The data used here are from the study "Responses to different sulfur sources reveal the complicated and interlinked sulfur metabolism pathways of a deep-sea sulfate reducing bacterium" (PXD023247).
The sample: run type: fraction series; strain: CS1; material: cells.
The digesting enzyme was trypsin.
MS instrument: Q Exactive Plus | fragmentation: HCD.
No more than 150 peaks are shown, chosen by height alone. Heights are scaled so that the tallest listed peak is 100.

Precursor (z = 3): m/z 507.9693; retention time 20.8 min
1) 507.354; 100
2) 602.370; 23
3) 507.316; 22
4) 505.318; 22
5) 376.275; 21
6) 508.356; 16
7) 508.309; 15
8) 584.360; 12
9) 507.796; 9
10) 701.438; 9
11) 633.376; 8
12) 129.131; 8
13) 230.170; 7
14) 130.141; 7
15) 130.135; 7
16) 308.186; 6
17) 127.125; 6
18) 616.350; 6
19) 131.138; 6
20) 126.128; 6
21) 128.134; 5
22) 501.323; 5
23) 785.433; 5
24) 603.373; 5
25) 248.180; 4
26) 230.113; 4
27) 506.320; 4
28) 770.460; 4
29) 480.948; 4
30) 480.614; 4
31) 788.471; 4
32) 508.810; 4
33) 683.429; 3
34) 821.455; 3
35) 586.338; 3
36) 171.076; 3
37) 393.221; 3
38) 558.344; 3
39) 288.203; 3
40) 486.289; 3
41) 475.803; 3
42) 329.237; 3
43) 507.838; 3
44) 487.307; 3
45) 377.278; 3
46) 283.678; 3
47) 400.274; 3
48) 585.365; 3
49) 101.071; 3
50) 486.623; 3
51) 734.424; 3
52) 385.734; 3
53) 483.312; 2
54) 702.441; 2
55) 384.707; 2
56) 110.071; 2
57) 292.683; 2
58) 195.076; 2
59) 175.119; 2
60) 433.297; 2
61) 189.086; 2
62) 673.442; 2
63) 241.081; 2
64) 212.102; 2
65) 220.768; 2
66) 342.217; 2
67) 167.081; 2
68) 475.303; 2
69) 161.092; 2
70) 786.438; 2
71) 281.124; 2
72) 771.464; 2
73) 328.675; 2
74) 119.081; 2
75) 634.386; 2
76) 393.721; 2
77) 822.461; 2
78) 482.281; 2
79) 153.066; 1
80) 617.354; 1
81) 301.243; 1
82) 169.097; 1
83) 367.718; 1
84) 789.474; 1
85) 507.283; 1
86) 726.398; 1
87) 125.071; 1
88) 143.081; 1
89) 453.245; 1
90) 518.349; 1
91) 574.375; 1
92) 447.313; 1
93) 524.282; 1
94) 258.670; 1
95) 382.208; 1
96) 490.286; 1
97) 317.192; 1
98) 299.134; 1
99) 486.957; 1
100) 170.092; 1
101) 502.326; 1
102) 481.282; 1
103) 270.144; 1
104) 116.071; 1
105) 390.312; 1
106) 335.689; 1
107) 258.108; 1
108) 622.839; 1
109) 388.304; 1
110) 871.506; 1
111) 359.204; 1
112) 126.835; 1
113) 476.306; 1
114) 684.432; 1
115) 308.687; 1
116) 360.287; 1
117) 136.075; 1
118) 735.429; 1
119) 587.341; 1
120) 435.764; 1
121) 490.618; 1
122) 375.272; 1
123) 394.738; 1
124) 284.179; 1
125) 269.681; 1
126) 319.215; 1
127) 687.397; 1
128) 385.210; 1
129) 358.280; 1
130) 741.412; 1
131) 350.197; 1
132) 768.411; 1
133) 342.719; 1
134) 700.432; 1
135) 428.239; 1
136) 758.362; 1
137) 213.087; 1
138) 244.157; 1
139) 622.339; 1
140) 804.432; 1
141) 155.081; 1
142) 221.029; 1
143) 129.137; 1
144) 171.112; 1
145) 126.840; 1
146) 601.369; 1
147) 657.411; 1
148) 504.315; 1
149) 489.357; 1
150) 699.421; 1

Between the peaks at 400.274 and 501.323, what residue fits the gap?
The distance between the peaks is 101.049, which fits the residue mass of threonine (T), 101.048.

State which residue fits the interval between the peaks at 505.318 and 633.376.
A residue mass of 128.059, that of glutamine (Q), matches the observed gap of 128.058.

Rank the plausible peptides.
[TMT6plex]-VATTVSTQEK[TMT6plex], probability 99%

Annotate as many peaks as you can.
602.370 [b4]; 505.318 [y2]; 376.275 [y1]; 584.360 [b4-H2O]; 701.438 [b5]; 633.376 [y3]; 129.131 [reporter ion]; 230.170 [intact tag]; 130.141 [reporter ion]; 130.135 [reporter ion]; 308.186 [y3-H2O²⁺]; 127.125 [reporter ion]; 616.350 [y3-NH3]; 131.138 [reporter ion]; 126.128 [reporter ion]; 128.134 [reporter ion]; 501.323 [b3]; 603.373 [b4+i]; 230.113 [int TQ]; 506.320 [y2+i]; 770.460 [b6-H2O]; 788.471 [b6]; 683.429 [b5-H2O]; 821.455 [y5]; 171.076 [int ST-H2O]; 329.237 [b1]; 487.307 [y2-H2O]; 377.278 [y1+i]; 400.274 [b2]; 585.365 [b4-H2O+i]; 101.071 [immonium Q]; 734.424 [y4]; 483.312 [b3-H2O]; 702.441 [b5+i]; 189.086 [int ST]; 673.442 [a5]; 212.102 [int TQ-H2O]; 161.092 [int ST-CO]; 771.464 [b6-H2O+i]; 822.461 [y5+i]; 617.354 [y3-NH3+i]; 301.243 [a1]; 367.718 [y4²⁺]; 789.474 [b6+i]; 574.375 [a4]; 317.192 [y3²⁺]; 502.326 [b3+i]; 258.108 [int QE]; 871.506 [b7-H2O]; 359.204 [y4-NH3²⁺]; 684.432 [b5-H2O+i]; 308.687 [y3-H2O²⁺+i]; 735.429 [y4+i]; 244.157 [y2-H2O²⁺]; 804.432 [y5-NH3]; 129.137 [reporter ion]

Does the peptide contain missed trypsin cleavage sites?
Zero.